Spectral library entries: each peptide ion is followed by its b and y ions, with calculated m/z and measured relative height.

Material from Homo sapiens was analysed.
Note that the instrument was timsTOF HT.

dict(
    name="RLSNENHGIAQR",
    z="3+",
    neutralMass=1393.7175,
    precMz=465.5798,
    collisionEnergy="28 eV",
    msms=[(1125.540, 3, "y(10)"), (1092.554, 4, "b(10)"), (1038.508, 3, "y(9)"), (924.465, 6, "y(8)"), (908.433, 4, "b(8)"), (851.412, 4, "b(7)"), (795.422, 6, "y(7)"), (714.353, 50, "b(6)"), (681.379, 32, "y(6)"), (619.815, 9, "y(11) 2+"), (610.810, 8, "b(11) 2+"), (600.310, 29, "b(5)"), (563.273, 8, "y(10) 2+"), (546.781, 10, "b(10) 2+"), (544.320, 100, "y(5)"), (511.262, 12, "b(9) 2+"), (487.299, 31, "y(4)"), (471.267, 18, "b(4)"), (462.736, 9, "y(8) 2+"), (454.720, 23, "b(8) 2+"), (426.210, 30, "b(7) 2+"), (398.215, 8, "y(7) 2+"), (374.215, 19, "y(3)"), (357.224, 9, "b(3)"), (341.193, 15, "y(6) 2+"), (303.178, 7, "y(2)"), (270.192, 4, "b(2)")]
)

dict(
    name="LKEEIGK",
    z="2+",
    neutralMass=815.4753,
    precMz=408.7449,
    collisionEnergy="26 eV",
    msms=[(703.398, 77, "y(6)"), (670.377, 4, "b(6)"), (613.356, 4, "b(5)"), (575.304, 100, "y(5)"), (500.271, 13, "b(4)"), (446.261, 16, "y(4)"), (371.229, 13, "b(3)"), (317.218, 21, "y(3)"), (242.186, 2, "b(2)"), (204.134, 6, "y(2)")]
)

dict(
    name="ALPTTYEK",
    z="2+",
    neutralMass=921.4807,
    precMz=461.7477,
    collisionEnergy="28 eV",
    msms=[(851.451, 15, "y(7)"), (738.367, 100, "y(6)"), (641.314, 92, "y(5)"), (540.266, 37, "y(4)"), (439.219, 28, "y(3)"), (276.155, 27, "y(2)")]
)

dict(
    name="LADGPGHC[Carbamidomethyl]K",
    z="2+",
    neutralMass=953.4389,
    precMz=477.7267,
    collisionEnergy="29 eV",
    msms=[(841.362, 79, "y(8)"), (770.325, 97, "y(7)"), (655.298, 100, "y(6)"), (648.310, 8, "b(7)"), (598.277, 36, "y(5)"), (511.251, 13, "b(6)"), (501.224, 35, "y(4)"), (444.202, 31, "y(3)"), (357.177, 11, "b(4)"), (307.143, 14, "y(2)"), (300.155, 12, "b(3)")]
)